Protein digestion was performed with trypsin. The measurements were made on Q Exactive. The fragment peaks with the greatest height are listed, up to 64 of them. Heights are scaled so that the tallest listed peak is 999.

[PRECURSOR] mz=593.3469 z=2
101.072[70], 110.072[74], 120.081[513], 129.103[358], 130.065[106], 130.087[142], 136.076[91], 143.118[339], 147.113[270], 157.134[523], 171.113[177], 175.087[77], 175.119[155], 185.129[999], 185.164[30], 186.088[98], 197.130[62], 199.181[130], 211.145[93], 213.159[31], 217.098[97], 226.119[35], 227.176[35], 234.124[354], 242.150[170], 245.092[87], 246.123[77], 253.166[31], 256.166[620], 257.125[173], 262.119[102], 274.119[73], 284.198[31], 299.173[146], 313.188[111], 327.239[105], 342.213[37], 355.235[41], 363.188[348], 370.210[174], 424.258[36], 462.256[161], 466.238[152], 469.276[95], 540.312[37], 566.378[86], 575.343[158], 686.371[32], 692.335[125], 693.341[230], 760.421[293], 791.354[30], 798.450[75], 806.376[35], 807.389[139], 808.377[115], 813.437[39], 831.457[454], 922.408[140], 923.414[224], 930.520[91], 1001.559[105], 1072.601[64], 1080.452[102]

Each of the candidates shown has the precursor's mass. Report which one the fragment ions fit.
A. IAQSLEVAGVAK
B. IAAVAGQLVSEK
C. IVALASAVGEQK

B

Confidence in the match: 0.99
Peak annotations:
101.072  Imm-Q
129.103  y1-H2O
130.087  y1-NH3
143.118  internal AV-CO
147.113  y1
157.134  a2
171.113  internal AV
185.129  b2
185.164  internal LV-CO
186.088  internal GQ
213.159  internal LV
242.150  internal QL
256.166  b3
257.125  internal AGQ
299.173  internal GQL
313.188  internal AAVA
327.239  a4
355.235  b4
363.188  y3
370.210  internal AGQL
462.256  y4
575.343  y5
686.371  y6-NH3
760.421  y7
831.457  y8
930.520  y9
1001.559  y10
1072.601  y11